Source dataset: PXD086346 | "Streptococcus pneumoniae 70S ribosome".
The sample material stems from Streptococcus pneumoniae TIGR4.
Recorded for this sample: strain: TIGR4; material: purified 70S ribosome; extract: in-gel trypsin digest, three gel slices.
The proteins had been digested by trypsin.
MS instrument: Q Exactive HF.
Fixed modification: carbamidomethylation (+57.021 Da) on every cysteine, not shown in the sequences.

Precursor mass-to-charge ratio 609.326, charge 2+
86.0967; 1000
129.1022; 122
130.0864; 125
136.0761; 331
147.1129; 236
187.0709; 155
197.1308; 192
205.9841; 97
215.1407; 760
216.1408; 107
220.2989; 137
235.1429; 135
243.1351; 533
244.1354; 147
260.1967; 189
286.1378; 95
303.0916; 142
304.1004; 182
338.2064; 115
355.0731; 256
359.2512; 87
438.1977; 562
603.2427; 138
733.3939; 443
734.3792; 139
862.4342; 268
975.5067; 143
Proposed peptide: ELIEGMGEVIK - 0.99
Modified residues: none
Elemental formula: C53H92N12O18S
Monoisotopic mass: 1216.6373 Da
Intensity explained: 61%
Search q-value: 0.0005
Taxon: Streptococcus pneumoniae
Assigned peaks:
* 86.0967 = imm. L/I
* 129.1022 = y1-H2O
* 130.0864 = y1-NH3
* 147.1129 = y1
* 187.0709 = internal EG
* 215.1407 = a2
* 243.1351 = b2
* 260.1967 = y2
* 286.1378 = internal GEV
* 338.2064 = b3-H2O
* 733.3939 = y7
* 862.4342 = y8
* 975.5067 = y9